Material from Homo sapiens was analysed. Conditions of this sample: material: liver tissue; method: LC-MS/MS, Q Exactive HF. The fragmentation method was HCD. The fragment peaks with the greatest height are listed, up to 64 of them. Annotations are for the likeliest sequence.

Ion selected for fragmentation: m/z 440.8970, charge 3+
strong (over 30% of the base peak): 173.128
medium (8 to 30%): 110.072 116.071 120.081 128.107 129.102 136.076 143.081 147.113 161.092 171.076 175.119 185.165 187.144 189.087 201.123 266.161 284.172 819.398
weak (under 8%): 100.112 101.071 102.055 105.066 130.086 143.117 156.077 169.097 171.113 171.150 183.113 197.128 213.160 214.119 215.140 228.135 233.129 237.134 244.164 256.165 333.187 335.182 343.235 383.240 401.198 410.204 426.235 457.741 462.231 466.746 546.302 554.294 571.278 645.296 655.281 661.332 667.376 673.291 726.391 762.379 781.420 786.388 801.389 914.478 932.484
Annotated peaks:
m/z 110.072: imm. H
m/z 129.102: y1-H2O+
m/z 130.086: y1-NH3+
m/z 136.076: imm. Y
m/z 143.117: internal-LG-CO
m/z 147.113: y1+
m/z 161.092: internal-ST-CO
m/z 171.076: internal-ST-H2O
m/z 171.113: internal-LG
m/z 173.128: a2+
m/z 183.113: b2-H2O+
m/z 187.144: internal-TL-CO
m/z 189.087: internal-ST
m/z 197.128: internal-TL-H2O
m/z 201.123: b2+
m/z 215.140: internal-TL
m/z 237.134: internal-VH
m/z 266.161: y2-H2O+
m/z 284.172: y2+
m/z 383.240: y3+
m/z 401.198: y7-H2O++
m/z 410.204: y7++
m/z 457.741: y8-H2O++
m/z 466.746: y8++
m/z 546.302: y4+
m/z 661.332: y5+
m/z 762.379: y6+
m/z 801.389: y7-H2O+
m/z 819.398: y7+
m/z 914.478: y8-H2O+
m/z 932.484: y8+
Best hit: SISTLGTDYVHK, confident, 99%
Modifications: none; Monoisotopic mass: 1319.6721 Da; Precursor mass error: -2.2 ppm; Source protein: Glutaminase liver isoform, mitochondrial (GLS2, Q9UI32); Observed mass: 1319.669 Da; Stretches of unproven order: S1-I2, S3-T4